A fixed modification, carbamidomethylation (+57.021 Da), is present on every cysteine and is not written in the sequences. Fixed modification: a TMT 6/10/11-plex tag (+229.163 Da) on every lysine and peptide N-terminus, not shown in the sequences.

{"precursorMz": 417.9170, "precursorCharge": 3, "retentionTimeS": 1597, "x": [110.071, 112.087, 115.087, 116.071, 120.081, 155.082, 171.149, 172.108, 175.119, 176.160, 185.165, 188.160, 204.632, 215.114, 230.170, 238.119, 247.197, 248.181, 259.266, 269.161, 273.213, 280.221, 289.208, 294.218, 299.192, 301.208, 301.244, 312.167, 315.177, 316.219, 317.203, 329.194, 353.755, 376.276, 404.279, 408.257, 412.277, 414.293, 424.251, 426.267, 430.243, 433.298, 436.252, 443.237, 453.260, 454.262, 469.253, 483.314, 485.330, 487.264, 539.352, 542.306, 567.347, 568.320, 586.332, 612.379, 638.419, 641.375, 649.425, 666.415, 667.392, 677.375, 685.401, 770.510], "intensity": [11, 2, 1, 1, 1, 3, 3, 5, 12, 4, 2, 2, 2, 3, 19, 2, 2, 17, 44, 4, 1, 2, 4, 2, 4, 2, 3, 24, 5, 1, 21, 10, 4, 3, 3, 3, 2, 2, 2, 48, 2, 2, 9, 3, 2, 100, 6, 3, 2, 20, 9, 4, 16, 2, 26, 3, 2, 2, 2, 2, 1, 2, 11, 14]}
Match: SHIVVGTPGR
Assignment confidence: near certain
Modified residues: only the fixed ones; Theoretical neutral mass: 1250.7298 Da; Mass error: -0.5 ppm; Bonds covered: 8 of 9; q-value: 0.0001; Observed mass: 1250.729 Da
Ions assigned:
| m/z | ion |
|---|---|
| 454.262 | b2 |
| 426.267 | a2 |
| 586.332 | y6 |
| 312.167 | y3-NH3 |
| 317.203 | b1 |
| 487.264 | y5 |
| 230.170 | cleaved tag |
| 567.347 | b3 |
| 175.119 | y1 |
| 685.401 | y7 |
| 110.071 | imm H |
| 329.194 | y3 |
| 436.252 | b2-H2O |
| 539.352 | a3 |
| 469.253 | y5-H2O |
| 289.208 | a1 |
| 155.082 | internal PG |
| 215.114 | y2-NH3 |
| 430.243 | y4 |
| 568.320 | y6-H2O |
| 638.419 | a4 |
| 666.415 | b4 |
| 112.087 | imm R-NH3 |
| 667.392 | y7-H2O |

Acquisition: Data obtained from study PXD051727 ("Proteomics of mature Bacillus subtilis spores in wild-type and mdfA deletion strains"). The biological material was derived from Bacillus subtilis PY79. Sample details: strain: PY79; material: mature spores; extract: high pH reversed-phase peptide fraction; fraction: 6. Protein cleavage by trypsin. These spectra were measured on Orbitrap Fusion.